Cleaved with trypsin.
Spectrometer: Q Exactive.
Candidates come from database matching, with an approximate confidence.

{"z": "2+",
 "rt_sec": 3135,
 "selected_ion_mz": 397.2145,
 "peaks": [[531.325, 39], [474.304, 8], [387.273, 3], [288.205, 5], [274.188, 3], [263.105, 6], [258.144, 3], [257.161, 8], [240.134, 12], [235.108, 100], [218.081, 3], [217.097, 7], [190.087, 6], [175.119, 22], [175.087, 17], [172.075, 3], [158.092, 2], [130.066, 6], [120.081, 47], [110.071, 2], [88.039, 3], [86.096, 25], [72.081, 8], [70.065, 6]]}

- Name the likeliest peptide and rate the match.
  DFGSLVR
Est. probability: 0.98

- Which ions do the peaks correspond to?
  175.119	y1
274.188	y2
387.273	y3
474.304	y4
531.325	y5
263.105	b2
158.092	y1-NH3
257.161	y2-NH3
88.039	a1
235.108	a2
240.134	internal GSL-H2O
258.144	internal GSL
72.081	Imm-V
86.096	Imm-L/I
120.081	Imm-F

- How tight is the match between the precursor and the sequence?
  The theoretical m/z is 397.2138, which gives an error of +1.8 ppm.